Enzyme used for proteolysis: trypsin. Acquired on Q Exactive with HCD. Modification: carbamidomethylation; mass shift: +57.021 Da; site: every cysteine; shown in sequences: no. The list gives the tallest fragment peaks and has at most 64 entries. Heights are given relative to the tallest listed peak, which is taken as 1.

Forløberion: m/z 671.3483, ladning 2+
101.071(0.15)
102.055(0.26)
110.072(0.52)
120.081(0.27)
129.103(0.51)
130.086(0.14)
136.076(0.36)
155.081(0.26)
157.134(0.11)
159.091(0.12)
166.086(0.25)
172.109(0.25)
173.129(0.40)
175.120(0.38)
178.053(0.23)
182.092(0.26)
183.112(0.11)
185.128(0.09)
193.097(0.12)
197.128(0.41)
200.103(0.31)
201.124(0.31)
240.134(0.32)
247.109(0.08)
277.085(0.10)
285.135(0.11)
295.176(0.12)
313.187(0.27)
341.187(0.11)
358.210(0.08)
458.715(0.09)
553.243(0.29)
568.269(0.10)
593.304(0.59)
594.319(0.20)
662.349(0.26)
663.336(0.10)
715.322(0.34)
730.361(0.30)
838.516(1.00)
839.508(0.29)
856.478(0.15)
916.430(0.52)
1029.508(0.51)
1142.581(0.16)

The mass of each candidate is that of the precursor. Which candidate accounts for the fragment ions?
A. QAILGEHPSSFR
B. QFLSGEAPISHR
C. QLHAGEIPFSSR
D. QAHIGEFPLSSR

Best fit: A
How many b and y ions does each candidate match? 8 for A, 1 for B, 2 for C and 3 for D.

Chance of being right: 0.99
Identified fragments: 593.304 y(5) | 110.072 imm H | 916.430 y(8) | 1029.508 y(9) | 175.120 y(1) | 200.103 b(2) | 730.361 y(6) | 120.081 imm F | 313.187 b(3) | 662.349 p-H2O²⁺ | 182.092 b(2)-H2O | 102.055 imm E | 172.109 a(2) | 594.319 b(6)-H2O | 101.071 a(1) | 295.176 b(3)-H2O | 157.134 int. AI-CO | 185.128 int. AI | 458.715 y(8)²⁺